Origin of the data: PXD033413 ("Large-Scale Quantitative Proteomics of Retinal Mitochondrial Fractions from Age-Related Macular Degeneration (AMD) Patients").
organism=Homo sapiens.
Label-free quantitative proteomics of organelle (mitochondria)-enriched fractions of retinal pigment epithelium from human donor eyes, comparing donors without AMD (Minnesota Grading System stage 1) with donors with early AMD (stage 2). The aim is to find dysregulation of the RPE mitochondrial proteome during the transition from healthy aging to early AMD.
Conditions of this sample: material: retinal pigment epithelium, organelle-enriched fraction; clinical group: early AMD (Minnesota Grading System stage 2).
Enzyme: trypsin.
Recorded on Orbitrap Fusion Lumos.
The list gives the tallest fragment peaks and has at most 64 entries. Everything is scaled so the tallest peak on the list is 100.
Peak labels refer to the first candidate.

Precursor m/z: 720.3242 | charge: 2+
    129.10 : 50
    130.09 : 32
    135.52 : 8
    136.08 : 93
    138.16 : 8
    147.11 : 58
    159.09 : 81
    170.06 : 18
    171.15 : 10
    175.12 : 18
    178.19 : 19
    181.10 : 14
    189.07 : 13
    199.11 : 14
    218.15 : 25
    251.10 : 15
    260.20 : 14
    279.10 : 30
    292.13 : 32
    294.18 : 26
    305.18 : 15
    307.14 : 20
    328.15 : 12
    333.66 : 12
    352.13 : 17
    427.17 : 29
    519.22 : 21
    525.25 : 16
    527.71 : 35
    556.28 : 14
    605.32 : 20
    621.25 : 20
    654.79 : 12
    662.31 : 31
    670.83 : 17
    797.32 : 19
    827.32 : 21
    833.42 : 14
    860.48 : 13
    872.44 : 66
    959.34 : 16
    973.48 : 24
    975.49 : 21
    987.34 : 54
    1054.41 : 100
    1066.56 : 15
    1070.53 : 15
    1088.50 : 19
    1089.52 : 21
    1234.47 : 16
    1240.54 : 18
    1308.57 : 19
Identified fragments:
y1-18 129.10
y1-17 130.09
imm Y 136.08
y1 147.11
b2 189.07
y2 307.14
b3 352.13
y4 525.25
y5 662.31
y7 872.44
y8 973.48
y9 1088.50
Assignment: MGYDTPLHFAC(+57.02)K
Est. probability: 99%
Modified residues: carbamidomethylation on C11
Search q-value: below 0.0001
Protein: Ankyrin repeat and LEM domain-containing protein 2 (ANKLE2, Q86XL3)
Protein positions: 410-421
Precursor neutral mass: 1438.634 Da